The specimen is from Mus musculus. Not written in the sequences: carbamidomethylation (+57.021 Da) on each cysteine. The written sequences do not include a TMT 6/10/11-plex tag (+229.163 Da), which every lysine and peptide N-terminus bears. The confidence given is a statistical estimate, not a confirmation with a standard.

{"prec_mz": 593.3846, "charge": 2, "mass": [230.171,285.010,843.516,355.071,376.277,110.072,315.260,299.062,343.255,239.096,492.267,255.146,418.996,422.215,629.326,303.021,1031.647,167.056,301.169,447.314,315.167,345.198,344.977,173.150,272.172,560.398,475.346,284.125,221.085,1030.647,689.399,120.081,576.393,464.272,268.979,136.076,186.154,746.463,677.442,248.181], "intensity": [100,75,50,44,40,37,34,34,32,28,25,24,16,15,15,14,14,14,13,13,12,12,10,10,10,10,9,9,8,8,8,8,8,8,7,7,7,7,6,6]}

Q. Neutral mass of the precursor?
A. First m/z − 1.00728, then × 2: 1184.755 Da.

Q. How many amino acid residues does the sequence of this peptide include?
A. Its length is 7 residues.

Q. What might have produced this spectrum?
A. IPGQ[+0.9840]LAK - almost certain, 99%

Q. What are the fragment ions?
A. intact tag at 230.17, y6+ at 843.52, y1+ at 376.28, a1+ at 315.26, b1+ at 343.26, y2+ at 447.31, y3+ at 560.40, internal PGQ[+0.9840] at 284.13, y5+ at 746.46

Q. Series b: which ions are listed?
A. b1.

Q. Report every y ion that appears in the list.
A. y1, y2, y3, y5 and y6.

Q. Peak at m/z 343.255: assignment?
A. The annotation at m/z 343.255 is b1+, which stands for the first residue (I), charge 1+.

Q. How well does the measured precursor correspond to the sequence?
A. With a calculated m/z of 593.3840, the error comes to +1.0 ppm.